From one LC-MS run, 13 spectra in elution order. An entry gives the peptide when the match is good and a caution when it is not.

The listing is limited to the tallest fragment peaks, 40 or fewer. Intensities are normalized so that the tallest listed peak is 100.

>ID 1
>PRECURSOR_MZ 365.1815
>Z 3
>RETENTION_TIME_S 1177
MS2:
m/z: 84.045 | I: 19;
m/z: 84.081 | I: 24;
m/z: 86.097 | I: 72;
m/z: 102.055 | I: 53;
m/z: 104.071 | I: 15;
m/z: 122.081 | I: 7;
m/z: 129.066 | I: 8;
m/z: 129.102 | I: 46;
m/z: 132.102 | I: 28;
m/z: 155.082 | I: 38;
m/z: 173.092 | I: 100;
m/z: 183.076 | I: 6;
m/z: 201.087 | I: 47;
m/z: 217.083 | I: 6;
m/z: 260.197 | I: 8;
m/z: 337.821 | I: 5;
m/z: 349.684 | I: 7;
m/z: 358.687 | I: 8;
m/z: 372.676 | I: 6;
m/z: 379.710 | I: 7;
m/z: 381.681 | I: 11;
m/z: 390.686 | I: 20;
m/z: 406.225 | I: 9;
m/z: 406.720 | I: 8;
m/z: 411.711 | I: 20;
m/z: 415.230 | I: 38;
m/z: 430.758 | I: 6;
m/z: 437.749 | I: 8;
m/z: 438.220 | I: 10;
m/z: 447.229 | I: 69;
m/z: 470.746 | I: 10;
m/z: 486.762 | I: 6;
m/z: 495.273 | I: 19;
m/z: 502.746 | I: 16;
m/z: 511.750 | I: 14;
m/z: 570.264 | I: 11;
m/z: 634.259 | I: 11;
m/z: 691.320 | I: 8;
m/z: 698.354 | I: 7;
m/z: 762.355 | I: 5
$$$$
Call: AEAGSRM(+15.99)DKL
Match confidence: 0.99
Calculated mass: 1092.5234 Da | Bond coverage: 5 of 9
Ion assignments:
84.045 → imm. E-H2O
84.081 → imm. K-NH3
86.097 → imm. L/I
102.055 → imm. E
129.066 → AG internal
132.102 → y1
173.092 → a2
183.076 → b2-H2O
201.087 → b2
260.197 → y2
379.710 → y7-CH4SO++
411.711 → y7++
415.230 → y8-CH4SO++
438.220 → y8-H2O++
447.229 → y8++
502.746 → y9-H2O++
511.750 → y9++

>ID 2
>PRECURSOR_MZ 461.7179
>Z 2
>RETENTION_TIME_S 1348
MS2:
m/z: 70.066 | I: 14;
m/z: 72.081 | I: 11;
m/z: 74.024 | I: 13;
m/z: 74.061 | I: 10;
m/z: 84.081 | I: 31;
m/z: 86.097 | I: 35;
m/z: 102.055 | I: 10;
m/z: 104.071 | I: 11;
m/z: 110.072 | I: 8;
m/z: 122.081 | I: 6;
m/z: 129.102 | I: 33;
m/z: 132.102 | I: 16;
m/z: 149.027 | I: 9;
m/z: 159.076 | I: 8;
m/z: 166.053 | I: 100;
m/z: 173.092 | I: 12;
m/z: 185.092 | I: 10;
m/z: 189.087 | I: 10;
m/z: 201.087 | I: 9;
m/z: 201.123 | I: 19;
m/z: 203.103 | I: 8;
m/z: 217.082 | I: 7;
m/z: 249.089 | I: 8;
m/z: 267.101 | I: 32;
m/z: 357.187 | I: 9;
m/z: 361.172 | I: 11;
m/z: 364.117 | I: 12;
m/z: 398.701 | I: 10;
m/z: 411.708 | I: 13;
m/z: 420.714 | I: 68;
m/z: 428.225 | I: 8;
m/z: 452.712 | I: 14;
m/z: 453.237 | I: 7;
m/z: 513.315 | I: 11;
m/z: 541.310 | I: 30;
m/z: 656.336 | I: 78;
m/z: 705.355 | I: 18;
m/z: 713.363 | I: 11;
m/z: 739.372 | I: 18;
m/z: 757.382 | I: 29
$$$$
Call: AERALDTM(+15.99)
Match confidence: 0.99
Calculated mass: 921.4226 Da | Bond coverage: 6 of 7
Ion assignments:
74.061 → imm. T
86.097 → imm. L/I
102.055 → imm. E
166.053 → y1
173.092 → a2
189.087 → DT-CO internal
201.087 → b2
203.103 → y2-CH4SO
217.082 → DT internal
249.089 → y2-H2O
267.101 → y2
357.187 → b3
364.117 → y3-H2O
428.225 → b4
452.712 → precursor-H2O++
513.315 → a5
541.310 → b5
656.336 → b6
739.372 → b7-H2O
757.382 → b7

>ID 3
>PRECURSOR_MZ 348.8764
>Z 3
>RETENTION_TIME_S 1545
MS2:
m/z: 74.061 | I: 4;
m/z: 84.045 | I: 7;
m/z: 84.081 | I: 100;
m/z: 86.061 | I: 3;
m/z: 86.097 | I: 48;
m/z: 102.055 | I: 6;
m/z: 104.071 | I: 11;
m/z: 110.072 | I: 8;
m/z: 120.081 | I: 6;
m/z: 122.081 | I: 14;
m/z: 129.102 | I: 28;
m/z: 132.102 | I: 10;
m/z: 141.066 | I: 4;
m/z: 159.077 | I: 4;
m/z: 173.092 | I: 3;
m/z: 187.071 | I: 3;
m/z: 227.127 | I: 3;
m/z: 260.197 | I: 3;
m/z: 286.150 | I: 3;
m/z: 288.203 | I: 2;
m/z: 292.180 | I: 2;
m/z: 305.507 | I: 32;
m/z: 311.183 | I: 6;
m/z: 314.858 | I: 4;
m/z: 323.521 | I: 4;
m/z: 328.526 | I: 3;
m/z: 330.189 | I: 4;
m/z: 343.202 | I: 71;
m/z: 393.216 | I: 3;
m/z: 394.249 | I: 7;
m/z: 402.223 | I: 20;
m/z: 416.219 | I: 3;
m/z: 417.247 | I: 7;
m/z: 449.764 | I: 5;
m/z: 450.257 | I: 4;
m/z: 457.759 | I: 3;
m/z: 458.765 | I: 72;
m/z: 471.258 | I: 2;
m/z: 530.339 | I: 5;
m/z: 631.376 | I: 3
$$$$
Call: KEKENRKL
Match confidence: 0.99
Calculated mass: 1043.6087 Da | Bond coverage: 4 of 7
Ion assignments:
84.045 → imm. E-H2O
84.081 → imm. K-NH3
86.097 → imm. L/I
102.055 → imm. E
132.102 → y1
260.197 → y2
343.202 → precursor-NH3+++
393.216 → b6++
458.765 → y7++
530.339 → y4

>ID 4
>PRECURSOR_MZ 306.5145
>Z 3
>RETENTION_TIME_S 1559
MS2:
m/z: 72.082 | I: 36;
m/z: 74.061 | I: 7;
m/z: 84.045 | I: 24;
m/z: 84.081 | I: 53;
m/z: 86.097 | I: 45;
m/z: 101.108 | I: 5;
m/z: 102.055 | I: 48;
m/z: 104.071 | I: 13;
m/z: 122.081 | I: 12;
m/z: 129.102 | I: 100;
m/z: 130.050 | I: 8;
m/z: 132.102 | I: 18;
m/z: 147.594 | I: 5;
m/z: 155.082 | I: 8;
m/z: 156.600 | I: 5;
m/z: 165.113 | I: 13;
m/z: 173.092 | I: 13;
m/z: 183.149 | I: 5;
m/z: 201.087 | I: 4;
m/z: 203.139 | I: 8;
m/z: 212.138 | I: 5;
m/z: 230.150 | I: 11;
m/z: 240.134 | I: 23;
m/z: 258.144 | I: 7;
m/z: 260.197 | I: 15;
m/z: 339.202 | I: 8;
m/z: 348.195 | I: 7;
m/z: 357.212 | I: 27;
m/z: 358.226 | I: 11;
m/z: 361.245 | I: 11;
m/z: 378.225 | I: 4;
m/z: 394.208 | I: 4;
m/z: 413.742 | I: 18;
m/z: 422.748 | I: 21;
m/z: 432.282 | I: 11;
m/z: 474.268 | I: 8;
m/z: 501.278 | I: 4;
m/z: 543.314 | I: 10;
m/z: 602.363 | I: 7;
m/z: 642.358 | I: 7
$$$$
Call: KEVEATKL
Match confidence: 0.99
Calculated mass: 916.5229 Da | Bond coverage: 6 of 7 | From protein: Trichoplein keratin filament-binding protein (TCHP, Q9BT92)
Ion assignments:
72.082 → imm. V
74.061 → imm. T
84.045 → imm. E-H2O
84.081 → imm. K-NH3
86.097 → imm. L/I
101.108 → a1
102.055 → imm. E
132.102 → y1
230.150 → a2
240.134 → b2-H2O
258.144 → b2
260.197 → y2
339.202 → b3-H2O
357.212 → b3
361.245 → y3
432.282 → y4
543.314 → y5-H2O

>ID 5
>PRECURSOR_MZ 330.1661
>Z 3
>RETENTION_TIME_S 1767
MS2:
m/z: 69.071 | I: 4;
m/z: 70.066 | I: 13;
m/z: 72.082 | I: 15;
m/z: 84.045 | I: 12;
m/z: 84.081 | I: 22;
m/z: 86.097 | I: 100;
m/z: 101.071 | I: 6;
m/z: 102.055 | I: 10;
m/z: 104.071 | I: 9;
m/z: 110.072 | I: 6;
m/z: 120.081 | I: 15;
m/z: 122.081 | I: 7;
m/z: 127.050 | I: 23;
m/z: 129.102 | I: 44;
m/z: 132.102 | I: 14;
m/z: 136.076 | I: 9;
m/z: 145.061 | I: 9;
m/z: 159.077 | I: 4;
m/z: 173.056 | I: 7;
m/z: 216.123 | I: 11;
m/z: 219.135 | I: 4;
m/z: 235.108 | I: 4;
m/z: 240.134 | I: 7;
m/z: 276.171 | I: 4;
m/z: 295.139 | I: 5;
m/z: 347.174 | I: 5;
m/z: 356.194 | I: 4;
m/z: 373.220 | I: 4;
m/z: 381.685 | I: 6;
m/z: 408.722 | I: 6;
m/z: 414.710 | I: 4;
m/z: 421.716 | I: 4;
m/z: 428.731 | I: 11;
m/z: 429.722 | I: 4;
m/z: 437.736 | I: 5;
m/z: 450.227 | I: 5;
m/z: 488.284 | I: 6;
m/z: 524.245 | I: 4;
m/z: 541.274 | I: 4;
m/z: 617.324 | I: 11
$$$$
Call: GDFKQGHSI
Match confidence: 0.99
Calculated mass: 987.4774 Da | Bond coverage: 5 of 8 | From protein: TELO2-interacting protein 1 homolog (TTI1, O43156)
Ion assignments:
84.045 → imm. Q-NH3
84.081 → imm. K-NH3
86.097 → imm. L/I
101.071 → imm. Q
110.072 → imm. H
120.081 → imm. F
132.102 → y1
145.061 → a2
173.056 → b2
219.135 → y2
356.194 → y3
408.722 → y7++
524.245 → y5-NH3
541.274 → y5

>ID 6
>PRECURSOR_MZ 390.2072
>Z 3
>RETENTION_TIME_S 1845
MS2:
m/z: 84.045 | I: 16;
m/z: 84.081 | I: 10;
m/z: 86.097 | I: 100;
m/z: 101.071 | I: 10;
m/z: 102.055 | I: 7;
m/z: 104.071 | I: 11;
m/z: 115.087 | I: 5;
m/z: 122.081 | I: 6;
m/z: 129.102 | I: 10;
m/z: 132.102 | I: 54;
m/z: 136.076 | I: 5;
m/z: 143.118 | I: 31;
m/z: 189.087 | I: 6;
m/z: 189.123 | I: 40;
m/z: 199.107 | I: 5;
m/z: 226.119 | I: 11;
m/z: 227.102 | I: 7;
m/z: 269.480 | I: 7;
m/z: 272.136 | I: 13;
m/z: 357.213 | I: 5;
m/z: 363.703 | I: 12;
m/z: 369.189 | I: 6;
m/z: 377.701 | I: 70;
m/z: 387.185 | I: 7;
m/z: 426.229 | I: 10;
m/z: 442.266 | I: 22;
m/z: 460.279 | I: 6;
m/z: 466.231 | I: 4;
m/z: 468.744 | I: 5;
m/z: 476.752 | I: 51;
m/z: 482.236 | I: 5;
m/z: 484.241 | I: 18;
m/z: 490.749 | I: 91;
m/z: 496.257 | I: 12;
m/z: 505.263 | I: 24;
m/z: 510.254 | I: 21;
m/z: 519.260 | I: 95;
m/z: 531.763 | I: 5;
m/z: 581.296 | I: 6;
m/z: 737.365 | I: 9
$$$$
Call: RERPSQPEGL
Match confidence: 0.90
Calculated mass: 1167.5996 Da | Bond coverage: 4 of 9 | From protein: Eukaryotic translation initiation factor 4 gamma 1 (EIF4G1, Q04637)
Ion assignments:
84.045 → imm. E-H2O
86.097 → imm. L/I
101.071 → imm. Q
102.055 → imm. E
132.102 → y1
189.123 → y2
199.107 → PE-CO internal
226.119 → QP internal
227.102 → PE internal
369.189 → b6-NH3++
377.701 → b6++
426.229 → b7++
482.236 → b8-NH3++
490.749 → b8++
510.254 → b9-H2O++
519.260 → b9++
737.365 → b6-NH3

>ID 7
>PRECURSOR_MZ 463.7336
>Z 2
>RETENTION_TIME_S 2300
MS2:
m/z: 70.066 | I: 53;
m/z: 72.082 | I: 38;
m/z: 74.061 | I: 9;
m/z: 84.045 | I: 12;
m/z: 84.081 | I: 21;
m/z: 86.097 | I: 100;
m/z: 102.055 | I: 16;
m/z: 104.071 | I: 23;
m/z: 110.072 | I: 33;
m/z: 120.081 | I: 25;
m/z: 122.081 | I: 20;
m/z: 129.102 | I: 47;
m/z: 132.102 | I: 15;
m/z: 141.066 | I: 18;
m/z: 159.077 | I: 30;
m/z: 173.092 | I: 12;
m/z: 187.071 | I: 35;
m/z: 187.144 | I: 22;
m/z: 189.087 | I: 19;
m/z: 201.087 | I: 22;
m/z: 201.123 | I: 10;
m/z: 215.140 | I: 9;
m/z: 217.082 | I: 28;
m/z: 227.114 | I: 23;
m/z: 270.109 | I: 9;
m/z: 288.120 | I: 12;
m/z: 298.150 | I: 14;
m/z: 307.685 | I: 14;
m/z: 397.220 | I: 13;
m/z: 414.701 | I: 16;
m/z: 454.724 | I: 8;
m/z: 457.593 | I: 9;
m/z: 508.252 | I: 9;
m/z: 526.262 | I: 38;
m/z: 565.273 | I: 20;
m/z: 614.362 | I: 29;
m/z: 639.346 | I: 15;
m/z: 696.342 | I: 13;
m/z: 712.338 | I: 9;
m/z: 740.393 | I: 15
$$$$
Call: GETIEVAHA
Match confidence: 0.99
Calculated mass: 925.4505 Da | Bond coverage: 6 of 8 | From protein: 3-oxoacyl-[acyl-carrier-protein] reductase (CBR4, Q8N4T8)
Ion assignments:
72.082 → imm. V
74.061 → imm. T
84.045 → imm. E-H2O
86.097 → imm. L/I
102.055 → imm. E
110.072 → imm. H
159.077 → a2
187.071 → b2
187.144 → TI-CO internal
215.140 → TI internal
227.114 → y2
270.109 → b3-H2O
288.120 → b3
298.150 → y3
397.220 → y4
454.724 → precursor-H2O++
508.252 → y5-H2O
526.262 → y5
639.346 → y6
740.393 → y7

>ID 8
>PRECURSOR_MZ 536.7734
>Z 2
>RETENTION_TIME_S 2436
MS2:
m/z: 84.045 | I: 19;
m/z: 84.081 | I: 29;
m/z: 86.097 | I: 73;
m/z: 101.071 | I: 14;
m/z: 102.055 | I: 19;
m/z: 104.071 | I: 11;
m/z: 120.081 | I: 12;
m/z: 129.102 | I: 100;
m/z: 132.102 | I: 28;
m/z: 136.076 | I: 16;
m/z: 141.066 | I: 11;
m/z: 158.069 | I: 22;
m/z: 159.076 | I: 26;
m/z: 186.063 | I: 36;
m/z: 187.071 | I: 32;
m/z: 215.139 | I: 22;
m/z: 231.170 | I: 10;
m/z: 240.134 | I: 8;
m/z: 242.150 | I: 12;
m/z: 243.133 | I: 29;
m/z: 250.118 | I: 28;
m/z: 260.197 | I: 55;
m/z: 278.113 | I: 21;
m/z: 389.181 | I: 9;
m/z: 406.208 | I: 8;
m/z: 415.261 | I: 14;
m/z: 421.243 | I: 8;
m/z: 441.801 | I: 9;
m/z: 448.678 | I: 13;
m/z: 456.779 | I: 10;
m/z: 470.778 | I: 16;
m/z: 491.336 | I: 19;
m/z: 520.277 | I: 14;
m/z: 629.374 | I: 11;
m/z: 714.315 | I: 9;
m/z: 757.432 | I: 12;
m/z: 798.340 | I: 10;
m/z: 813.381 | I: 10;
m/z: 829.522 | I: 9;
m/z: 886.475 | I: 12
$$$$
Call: GEEQNRVQL
Match confidence: 0.99
Calculated mass: 1071.5309 Da | Bond coverage: 6 of 8 | From protein: HEAT repeat-containing protein 5B (HEATR5B, Q9P2D3)
Ion assignments:
84.045 → imm. E-H2O
86.097 → imm. L/I
101.071 → imm. Q
102.055 → imm. E
132.102 → y1
159.076 → a2
187.071 → b2
242.150 → y2-H2O
243.133 → y2-NH3
629.374 → y5
714.315 → b6
757.432 → y6
813.381 → b7
886.475 → y7

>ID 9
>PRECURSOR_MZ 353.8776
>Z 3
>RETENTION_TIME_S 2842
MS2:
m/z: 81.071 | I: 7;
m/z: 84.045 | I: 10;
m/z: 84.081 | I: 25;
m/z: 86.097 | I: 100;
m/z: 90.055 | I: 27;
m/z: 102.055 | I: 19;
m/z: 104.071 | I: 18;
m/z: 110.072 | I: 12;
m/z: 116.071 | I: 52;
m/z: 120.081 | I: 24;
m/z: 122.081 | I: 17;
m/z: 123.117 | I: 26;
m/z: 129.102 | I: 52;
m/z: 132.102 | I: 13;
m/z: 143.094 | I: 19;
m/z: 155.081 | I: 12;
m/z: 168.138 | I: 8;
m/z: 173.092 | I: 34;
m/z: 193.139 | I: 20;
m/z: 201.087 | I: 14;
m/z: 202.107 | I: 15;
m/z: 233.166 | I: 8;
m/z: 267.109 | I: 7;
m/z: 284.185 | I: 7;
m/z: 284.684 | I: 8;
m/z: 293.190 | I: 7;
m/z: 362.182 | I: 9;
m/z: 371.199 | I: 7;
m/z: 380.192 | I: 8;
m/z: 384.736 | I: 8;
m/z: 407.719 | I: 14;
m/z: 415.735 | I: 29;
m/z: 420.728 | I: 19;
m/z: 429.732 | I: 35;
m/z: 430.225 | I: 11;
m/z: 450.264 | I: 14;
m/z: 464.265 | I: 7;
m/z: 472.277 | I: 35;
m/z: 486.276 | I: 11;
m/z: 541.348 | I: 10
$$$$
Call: AEFLKQVKP
Match confidence: 0.65
Ion assignments:
84.045 → imm. E-H2O
84.081 → imm. K-NH3
86.097 → imm. L/I
102.055 → imm. E
116.071 → y1
120.081 → imm. F
173.092 → a2
201.087 → b2
464.265 → b8-NH3++
486.276 → y8-NH3++

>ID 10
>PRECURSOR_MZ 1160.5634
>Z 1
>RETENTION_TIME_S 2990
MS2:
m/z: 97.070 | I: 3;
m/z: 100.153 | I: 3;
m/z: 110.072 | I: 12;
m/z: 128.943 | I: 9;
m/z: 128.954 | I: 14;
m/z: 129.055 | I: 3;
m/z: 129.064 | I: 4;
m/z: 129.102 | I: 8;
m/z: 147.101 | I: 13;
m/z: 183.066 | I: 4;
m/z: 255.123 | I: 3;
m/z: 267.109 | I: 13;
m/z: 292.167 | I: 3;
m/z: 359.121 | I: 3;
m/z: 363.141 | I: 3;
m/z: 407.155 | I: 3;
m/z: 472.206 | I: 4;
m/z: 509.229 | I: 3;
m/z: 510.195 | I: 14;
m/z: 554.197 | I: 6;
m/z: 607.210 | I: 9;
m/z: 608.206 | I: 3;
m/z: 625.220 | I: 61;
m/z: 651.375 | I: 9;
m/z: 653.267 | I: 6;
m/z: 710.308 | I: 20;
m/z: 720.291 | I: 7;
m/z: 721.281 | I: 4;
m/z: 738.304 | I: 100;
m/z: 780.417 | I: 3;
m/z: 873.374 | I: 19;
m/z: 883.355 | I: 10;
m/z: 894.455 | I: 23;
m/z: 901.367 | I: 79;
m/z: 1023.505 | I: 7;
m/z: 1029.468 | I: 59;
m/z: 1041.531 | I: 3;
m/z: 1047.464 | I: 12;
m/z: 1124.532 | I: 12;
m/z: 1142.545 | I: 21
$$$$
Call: HENEDIYKL
Match confidence: 0.99
Calculated mass: 1159.5510 Da | Bond coverage: 8 of 8
Ion assignments:
110.072 → imm. H
267.109 → b2
292.167 → YK internal
359.121 → NED internal
472.206 → NEDI internal
510.195 → b4
607.210 → b5-H2O
608.206 → b5-NH3
625.220 → b5
651.375 → y5
710.308 → a6
720.291 → b6-H2O
721.281 → b6-NH3
738.304 → b6
780.417 → y6
873.374 → a7
883.355 → b7-H2O
894.455 → y7
901.367 → b7
1023.505 → y8
1029.468 → b8
1142.545 → precursor-H2O

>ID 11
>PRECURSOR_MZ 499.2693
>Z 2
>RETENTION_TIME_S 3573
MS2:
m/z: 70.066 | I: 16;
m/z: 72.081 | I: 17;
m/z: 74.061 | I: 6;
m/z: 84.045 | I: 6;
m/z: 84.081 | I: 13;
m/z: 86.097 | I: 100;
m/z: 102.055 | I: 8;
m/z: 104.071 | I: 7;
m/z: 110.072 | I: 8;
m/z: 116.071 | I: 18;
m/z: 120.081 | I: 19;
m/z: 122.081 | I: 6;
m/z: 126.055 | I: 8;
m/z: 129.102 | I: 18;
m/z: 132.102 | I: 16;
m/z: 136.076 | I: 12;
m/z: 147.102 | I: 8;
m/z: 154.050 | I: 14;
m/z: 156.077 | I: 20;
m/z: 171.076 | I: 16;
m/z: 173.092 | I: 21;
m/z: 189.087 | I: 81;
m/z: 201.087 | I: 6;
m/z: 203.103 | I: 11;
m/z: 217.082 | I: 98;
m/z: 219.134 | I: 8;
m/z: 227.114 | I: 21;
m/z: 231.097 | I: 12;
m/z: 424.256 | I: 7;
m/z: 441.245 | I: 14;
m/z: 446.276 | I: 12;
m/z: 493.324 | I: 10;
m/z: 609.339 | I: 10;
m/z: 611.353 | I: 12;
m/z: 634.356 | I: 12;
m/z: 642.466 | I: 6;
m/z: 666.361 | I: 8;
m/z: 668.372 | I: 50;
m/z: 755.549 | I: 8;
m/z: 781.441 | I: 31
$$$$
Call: SEIGGITIAH
Match confidence: 0.99
Calculated mass: 996.5240 Da | Bond coverage: 6 of 9 | From protein: Signal transducer and activator of transcription 6 (STAT6, P42226)
Ion assignments:
74.061 → imm. T
84.045 → imm. E-H2O
86.097 → imm. L/I
102.055 → imm. E
110.072 → imm. H
156.077 → y1
189.087 → a2
217.082 → b2
227.114 → y2
441.245 → y4
611.353 → y6
668.372 → y7

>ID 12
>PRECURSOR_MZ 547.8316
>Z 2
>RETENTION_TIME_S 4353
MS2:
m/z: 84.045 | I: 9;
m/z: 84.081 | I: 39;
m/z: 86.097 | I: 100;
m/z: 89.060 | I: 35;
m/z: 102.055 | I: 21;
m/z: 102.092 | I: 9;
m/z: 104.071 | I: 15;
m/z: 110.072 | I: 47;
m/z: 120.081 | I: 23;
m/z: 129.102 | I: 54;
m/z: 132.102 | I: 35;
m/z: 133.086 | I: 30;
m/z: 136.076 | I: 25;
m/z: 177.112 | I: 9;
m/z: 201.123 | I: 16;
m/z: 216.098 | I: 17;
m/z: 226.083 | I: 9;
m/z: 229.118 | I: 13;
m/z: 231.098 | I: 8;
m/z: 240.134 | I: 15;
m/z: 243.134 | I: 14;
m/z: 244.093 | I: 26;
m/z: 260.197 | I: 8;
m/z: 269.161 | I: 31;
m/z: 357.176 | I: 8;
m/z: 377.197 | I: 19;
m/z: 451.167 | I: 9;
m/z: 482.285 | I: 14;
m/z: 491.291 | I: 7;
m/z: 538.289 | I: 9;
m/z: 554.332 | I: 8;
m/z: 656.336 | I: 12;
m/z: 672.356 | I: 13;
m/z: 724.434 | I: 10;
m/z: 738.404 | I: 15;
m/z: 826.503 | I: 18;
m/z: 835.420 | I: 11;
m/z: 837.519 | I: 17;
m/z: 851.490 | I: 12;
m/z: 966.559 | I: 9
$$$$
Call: KELGITALHI
Match confidence: 0.99
Calculated mass: 1093.6495 Da | Bond coverage: 6 of 9 | From protein: Small ribosomal subunit protein uS11 (RPS14, P62263)
Ion assignments:
84.045 → imm. E-H2O
84.081 → imm. K-NH3
86.097 → imm. L/I
102.055 → imm. E
110.072 → imm. H
132.102 → y1
240.134 → b2-H2O
269.161 → y2
482.285 → b9++
554.332 → y5
724.434 → y7
826.503 → b8
837.519 → y8
966.559 → y9

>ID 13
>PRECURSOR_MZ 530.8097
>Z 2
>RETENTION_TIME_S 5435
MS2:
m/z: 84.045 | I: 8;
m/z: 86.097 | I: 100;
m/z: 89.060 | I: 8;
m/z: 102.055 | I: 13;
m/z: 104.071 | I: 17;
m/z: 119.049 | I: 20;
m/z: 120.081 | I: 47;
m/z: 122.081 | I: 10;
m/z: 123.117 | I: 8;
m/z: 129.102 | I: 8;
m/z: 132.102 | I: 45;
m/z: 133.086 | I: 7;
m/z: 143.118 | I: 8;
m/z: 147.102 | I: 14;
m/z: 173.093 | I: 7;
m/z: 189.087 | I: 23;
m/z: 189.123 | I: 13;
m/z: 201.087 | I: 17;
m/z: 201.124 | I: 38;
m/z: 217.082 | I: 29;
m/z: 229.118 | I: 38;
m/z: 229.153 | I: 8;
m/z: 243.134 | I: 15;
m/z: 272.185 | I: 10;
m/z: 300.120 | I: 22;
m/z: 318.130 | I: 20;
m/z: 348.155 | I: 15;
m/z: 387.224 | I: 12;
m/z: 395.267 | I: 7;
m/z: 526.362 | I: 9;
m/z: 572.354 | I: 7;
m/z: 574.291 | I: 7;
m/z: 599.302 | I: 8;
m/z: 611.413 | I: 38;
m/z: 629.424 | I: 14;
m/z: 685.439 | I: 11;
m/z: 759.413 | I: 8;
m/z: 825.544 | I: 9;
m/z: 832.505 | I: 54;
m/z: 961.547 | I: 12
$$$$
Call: VEFLRNIGL
Match confidence: 0.99
Calculated mass: 1059.6077 Da | Bond coverage: 7 of 8 | From protein: Sacsin (SACS, Q9NZJ4)
Ion assignments:
84.045 → imm. E-H2O
86.097 → imm. L/I
102.055 → imm. E
120.081 → imm. F
132.102 → y1
189.123 → y2
201.124 → a2
229.118 → b2
572.354 → y5
685.439 → y6
759.413 → b6
832.505 → y7
961.547 → y8

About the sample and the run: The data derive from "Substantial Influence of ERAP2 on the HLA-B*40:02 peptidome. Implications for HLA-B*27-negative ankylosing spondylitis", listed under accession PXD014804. Origin (species): Homo sapiens. Sample details: strain: HMy2.C1R transfected with HLA-B*40:02; material: B lymphoblastoid cells; extract: HLA class I-bound peptides (W6/32 immunoaffinity, acid elution). No enzymatic digestion preceded the measurement of these peptides. MS2 spectra: HCD, acquired on Q Exactive.